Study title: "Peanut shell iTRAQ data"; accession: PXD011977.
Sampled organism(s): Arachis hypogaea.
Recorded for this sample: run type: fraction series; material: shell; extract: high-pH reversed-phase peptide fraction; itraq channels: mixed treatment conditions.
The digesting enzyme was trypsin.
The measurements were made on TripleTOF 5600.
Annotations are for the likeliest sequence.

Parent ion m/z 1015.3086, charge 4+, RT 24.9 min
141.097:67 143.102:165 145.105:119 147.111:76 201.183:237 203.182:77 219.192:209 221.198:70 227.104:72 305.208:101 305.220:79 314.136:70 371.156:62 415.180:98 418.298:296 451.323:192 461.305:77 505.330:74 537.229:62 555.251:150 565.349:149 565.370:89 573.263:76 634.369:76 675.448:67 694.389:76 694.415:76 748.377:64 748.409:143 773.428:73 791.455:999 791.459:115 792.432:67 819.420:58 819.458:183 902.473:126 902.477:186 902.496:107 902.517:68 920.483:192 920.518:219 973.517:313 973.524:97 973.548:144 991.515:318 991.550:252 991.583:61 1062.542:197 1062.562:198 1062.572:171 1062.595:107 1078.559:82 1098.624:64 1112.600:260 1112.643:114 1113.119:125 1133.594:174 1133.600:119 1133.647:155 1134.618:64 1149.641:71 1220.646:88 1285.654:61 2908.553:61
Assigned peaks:
| m/z | ion |
|---|---|
| 451.323 | y(1) +K(+304.21) |
| 565.370 | y(2) +N |
| 694.415 | y(3) +E |
| 791.455 | y(4) +P |
| 1078.559 | y(7) +SAE |
| 418.298 | b(1) +(+304.21)-L |
| 505.330 | b(2) +S |
| 634.369 | b(3) +E |
| 748.409 | b(4) +N |
| 819.458 | b(5) +A |
| 920.483 | b(6) +T |
| 991.550 | b(7) +A |
| 1062.572 | b(8) +A |
| 1133.600 | b(9) +A |
| 1220.646 | b(10) +S |
| 1112.600 | b(16)²⁺ |
| 2908.553 | y(22)-NH3 |
| 902.496 | b(6)-H2O |
| 973.524 | b(7)-H2O |
| 227.104 | int. EP |
| 314.136 | int. PSE |
| 415.180 | int. PSET |
Ranked matches: {"(+304.21)-LSENATAAASTEVEIK(+304.21)PSETSAIASAEPENK(+304.21)": "firm"}
Calculated mass: 4057.1471 Da
Precursor mass error: +14.3 ppm
Explained intensity: 43%
Protein: HMA domain-containing protein (Ahy_A02g008414, A0A445EEB0)
Position in protein: 83-113
Taxon: Arachis hypogaea
Neutral mass: 4057.205 Da
Order not shown by the fragments: T11-K16, P17-A24, S25-E27